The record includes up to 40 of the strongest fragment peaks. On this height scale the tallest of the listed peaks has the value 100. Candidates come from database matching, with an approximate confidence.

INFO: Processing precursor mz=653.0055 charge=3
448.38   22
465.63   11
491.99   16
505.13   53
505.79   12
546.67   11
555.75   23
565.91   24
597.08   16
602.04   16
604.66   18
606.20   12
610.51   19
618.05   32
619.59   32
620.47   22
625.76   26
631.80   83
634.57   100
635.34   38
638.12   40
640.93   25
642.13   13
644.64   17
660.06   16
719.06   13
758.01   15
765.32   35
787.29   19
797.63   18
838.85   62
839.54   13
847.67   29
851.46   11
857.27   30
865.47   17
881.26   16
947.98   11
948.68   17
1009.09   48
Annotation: 505.13 y4+ | 618.05 y5+ | 765.32 y6+ | 555.75 y9++ | 619.59 y10++ | 797.63 y13++ | 491.99 b4+ | 606.20 b5+ | 719.06 b6+ | 597.08 b10++ | 857.27 b14++ | 465.63 b8-H2O++
First choice: M[Oxidation]DTQNIKTPFFIFNPK [0.99]
Modified residues: oxidation on M1; Formula: C91H137N21O25S; Calculated monoisotopic mass: 1955.9815 Da; Share of listed intensity explained: 28%; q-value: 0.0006; Protein match: Triosephosphate isomerase (C8U37_11143, A0A2T5IJF8); Organism: Trichococcus patagoniensis; Precursor neutral mass: 1955.995 Da; Order not shown by the fragments: M1-T3, T8-F10, F13-N14, P15-K16

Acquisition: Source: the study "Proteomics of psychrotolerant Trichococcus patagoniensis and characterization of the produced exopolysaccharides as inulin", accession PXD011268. In terms of species, the sample is from Trichococcus patagoniensis. Recorded for this sample: strain: DSM 18806T; material: cells; treatment: growth at 0 °C; extract: French press lysate, in-gel tryptic digest; fraction: gel slice c. The sample was digested using trypsin. MS/MS on LTQ Orbitrap, fragmentation by CID. Fragment tolerance: 0.5 m/z.